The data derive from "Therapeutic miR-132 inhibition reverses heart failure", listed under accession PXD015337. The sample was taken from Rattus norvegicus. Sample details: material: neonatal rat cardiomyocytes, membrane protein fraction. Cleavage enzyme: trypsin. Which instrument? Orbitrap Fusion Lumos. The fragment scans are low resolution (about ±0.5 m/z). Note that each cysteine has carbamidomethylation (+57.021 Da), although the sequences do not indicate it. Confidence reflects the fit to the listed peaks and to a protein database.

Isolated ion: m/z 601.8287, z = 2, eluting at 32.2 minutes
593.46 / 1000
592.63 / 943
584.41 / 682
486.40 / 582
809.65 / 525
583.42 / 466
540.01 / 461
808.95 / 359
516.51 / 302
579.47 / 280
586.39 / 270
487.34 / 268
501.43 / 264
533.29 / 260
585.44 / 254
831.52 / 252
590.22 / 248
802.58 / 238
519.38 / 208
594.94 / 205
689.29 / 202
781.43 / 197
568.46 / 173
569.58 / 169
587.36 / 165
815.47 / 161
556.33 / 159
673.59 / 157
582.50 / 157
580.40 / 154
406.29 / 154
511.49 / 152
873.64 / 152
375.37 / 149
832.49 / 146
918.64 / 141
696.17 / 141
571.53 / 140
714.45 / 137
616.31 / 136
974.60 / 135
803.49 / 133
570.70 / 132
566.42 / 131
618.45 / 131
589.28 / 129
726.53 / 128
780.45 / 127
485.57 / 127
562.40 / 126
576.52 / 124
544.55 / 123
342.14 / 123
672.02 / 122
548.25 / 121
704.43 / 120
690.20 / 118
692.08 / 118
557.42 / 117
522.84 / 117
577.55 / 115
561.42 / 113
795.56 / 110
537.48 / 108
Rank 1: NNTALQSVSLR
Est. probability: 60%
Other contenders: anything else, 40%
Observed mass: 1201.643 Da
Labelled peaks: [(375.37, "y3"), (561.42, "y5"), (592.63, "parent-H2O^2"), (689.29, "y6"), (690.20, "y6 iso1"), (802.58, "y7"), (803.49, "y7 iso1"), (873.64, "y8"), (974.60, "y9")]